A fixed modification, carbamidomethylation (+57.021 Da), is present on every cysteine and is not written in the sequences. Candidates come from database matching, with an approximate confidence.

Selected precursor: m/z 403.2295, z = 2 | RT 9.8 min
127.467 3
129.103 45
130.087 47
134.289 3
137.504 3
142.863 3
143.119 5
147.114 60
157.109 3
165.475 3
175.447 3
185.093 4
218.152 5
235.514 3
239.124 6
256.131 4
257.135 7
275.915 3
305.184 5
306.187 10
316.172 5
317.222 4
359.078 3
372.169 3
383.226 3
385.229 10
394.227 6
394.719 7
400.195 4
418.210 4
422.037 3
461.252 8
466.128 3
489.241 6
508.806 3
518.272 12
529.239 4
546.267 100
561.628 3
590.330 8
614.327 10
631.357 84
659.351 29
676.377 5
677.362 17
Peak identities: 147.114 y1 +K; 317.222 y3 +GI; 418.210 b4; 489.241 b5 +A; 546.267 b6 +G; 659.351 b7 +I; 129.103 y1-H2O; 130.087 y1-NH3; 316.172 y7-H2O^2; 400.195 b4-H2O; 529.239 b6-NH3; 461.252 a5; 518.272 a6; 631.357 a7; 394.227 precursor-H2O^2; 394.719 precursor-NH3^2
Putative IDs:
1) RSSSAGIK - 0.90
Mods: none | Chemical formula: C32H60N12O12 | Calculated monoisotopic mass: 804.4454 Da | Protein match: Cytokine-like nuclear factor N-PAC (LOC113502935, A0A7E5WIG1) | Location: 162-169 | Taxon: Trichoplusia ni

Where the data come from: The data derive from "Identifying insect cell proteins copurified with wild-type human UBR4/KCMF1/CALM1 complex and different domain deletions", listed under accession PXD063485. The sample analysed here came from Trichoplusia ni. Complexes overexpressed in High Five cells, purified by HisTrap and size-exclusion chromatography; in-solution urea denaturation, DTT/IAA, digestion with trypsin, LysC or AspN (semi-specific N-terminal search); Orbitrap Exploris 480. The proteins underwent trypsin digestion. Data were collected with HCD fragmentation on Orbitrap Exploris 480.